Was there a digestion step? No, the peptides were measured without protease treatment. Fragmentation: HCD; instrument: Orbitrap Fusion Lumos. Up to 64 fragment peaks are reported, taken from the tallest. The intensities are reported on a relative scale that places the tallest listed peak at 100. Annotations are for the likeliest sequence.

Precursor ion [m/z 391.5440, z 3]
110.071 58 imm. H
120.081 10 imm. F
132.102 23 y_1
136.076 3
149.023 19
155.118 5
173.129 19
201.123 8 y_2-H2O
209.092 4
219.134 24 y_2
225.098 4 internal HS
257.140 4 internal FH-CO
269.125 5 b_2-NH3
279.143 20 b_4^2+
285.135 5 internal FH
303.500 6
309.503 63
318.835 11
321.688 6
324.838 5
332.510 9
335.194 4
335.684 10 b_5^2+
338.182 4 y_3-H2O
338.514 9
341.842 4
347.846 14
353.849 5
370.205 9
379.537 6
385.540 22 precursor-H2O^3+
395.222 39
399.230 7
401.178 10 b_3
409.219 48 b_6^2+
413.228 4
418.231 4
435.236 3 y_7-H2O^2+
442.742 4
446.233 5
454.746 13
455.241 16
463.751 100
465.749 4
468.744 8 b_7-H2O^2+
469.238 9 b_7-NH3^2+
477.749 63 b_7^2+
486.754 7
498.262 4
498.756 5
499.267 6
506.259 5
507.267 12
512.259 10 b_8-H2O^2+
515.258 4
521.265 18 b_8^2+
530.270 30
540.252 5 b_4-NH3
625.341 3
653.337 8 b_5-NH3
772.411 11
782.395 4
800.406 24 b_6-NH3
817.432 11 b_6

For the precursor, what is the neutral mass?
The expression (m/z − 1.00728) × 3 evaluates to 1171.610 Da.

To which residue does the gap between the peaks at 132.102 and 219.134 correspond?
Delta = 87.032; match: serine (S) (residue mass 87.032).

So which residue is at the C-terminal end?
Leucine or isoleucine, written L/I.

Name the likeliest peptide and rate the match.
ERDRLFHSL
Conf.: 99%
Not ruled out: nothing close

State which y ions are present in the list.
y1 and y2.

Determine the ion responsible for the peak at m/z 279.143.
The ion b_4^2+ gives the peak at m/z 279.143; it corresponds to the first 4 residues (ERDR), charge 2+.

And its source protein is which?
Protein Hook homolog 3 (HOOK3, Q86VS8), residues 639 to 647.

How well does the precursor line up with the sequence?
m/z calculated: 391.5439. Resulting error: +0.3 ppm.